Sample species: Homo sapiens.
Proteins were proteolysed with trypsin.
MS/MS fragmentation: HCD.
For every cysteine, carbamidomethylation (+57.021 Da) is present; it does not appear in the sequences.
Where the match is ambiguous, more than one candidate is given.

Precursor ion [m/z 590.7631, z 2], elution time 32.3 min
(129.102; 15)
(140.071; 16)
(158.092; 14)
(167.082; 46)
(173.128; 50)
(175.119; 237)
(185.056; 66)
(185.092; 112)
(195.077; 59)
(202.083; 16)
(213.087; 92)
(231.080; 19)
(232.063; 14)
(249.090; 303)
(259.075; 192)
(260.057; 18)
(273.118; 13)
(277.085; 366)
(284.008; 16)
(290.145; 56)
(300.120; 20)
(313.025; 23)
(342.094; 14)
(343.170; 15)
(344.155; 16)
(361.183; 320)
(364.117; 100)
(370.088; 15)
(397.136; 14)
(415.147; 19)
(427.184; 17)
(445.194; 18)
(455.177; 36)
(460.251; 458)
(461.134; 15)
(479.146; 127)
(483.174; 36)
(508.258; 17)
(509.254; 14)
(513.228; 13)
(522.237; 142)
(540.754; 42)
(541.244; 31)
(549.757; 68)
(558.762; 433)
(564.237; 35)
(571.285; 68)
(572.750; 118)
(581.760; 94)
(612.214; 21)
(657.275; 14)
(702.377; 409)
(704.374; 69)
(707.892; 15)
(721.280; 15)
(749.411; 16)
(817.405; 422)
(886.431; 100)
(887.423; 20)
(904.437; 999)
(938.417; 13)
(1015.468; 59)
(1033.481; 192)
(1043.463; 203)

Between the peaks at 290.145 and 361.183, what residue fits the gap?
Observed difference: 71.038. Matching residue: alanine (A). Residue mass: 71.037.

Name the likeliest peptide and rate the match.
M(ox)ESDLEVADR
Confidence: 99%

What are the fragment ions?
{"158.092": "y1-NH3", "175.119": "y1", "213.087": "b2-CH4SO", "249.090": "a2", "259.075": "b2-H2O", "273.118": "y2-NH3", "277.085": "b2", "290.145": "y2", "300.120": "b3-CH4SO", "343.170": "y3-H2O", "344.155": "y3-NH3", "361.183": "y3", "364.117": "b3", "415.147": "b4-CH4SO", "445.194": "ESDL internal", "460.251": "y4", "461.134": "b4-H2O", "479.146": "b4", "558.762": "p-CH4SO²⁺", "571.285": "y5-H2O", "581.760": "p-H2O²⁺", "657.275": "b6-CH4SO", "702.377": "y6", "817.405": "y7", "886.431": "y8-H2O", "904.437": "y8", "1015.468": "y9-H2O", "1033.481": "y9"}

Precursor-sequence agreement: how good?
Compared with the calculated m/z (590.7612), the error amounts to +3.3 ppm.

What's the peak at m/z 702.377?
The ion y6 gives the peak at m/z 702.377; it corresponds to the last 6 residues (LEVADR), charge 1+.

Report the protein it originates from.
Synaptosomal-associated protein 47 (SNAP47, Q5SQN1), residues 202 to 211.